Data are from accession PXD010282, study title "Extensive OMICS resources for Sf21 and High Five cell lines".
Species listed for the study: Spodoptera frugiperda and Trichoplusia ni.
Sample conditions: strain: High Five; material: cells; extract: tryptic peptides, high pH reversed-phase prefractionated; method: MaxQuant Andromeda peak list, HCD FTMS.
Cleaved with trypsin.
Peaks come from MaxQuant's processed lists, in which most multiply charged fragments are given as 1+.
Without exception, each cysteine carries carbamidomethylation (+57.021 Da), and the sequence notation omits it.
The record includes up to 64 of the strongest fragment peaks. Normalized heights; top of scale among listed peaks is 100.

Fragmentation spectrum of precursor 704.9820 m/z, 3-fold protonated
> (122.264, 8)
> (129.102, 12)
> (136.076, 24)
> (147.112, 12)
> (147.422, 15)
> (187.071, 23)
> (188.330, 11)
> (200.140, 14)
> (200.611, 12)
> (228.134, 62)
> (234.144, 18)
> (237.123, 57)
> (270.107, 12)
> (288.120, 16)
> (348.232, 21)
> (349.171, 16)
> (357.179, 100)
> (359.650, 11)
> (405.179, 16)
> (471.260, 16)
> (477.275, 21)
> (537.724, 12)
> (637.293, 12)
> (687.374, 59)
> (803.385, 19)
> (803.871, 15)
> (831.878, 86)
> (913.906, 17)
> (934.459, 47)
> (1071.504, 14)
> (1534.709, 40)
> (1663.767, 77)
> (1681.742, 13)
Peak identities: 147.112 is y1 +K | 349.171 is y3 +SD | 934.459 is y9 | 1071.504 is y10 +H | 1534.709 is y15 | 803.385 is y16++ +A | 831.878 is y17++ +G | 187.071 is b2 +AD | 288.120 is b3 +T | 129.102 is y1-H2O | 270.107 is b3-H2O | 136.076 is immonium Y
Interpretation: ADTYGASSTTSHGSALQESDK
Est. probability: 0.90
Formula: C85H133N25O38; Theoretical neutral mass: 2111.9243 Da; Explained intensity: 35%; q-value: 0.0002; Measured neutral mass: 2111.924 Da; Order not fixed by the main ion series: A1-D2, S7-S11, G13-E18, S19-D20